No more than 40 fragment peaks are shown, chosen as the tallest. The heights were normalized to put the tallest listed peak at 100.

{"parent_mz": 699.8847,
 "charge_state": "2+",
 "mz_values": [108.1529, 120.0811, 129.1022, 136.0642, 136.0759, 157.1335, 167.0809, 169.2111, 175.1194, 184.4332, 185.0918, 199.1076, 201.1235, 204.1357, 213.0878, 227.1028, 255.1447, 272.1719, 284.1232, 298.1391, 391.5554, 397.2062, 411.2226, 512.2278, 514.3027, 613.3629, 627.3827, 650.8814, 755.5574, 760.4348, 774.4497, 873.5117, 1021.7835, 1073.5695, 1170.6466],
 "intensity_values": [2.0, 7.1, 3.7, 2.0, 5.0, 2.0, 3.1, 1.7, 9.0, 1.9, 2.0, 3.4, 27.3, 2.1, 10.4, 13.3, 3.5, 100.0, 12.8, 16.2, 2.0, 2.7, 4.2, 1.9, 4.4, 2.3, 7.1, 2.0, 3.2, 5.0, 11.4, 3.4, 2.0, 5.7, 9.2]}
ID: [-17.0265]-QTLAEITSNALVR - very likely, 90%
Modified residues: cyclisation to pyroglutamate on the N-terminus
Elemental formula: C60H103N17O21
Mass error: +2.4 ppm
Source protein: UDP-N-acetylglucosamine 2-epimerase (mnaA, P39131)
Order not shown by the fragments: Q1-T2, L3-A4, T7-V12
Matched peaks:
175.1194  y1
185.0918  a2
213.0878  b2
397.2062  b4
760.4348  y7
873.5117  y8

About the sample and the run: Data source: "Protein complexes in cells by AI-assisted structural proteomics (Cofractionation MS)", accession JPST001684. In terms of species, the sample is from Bacillus subtilis subsp. subtilis str. 168. Sample conditions: strain: 168. Digestion protease: trypsin. Run on Q Exactive.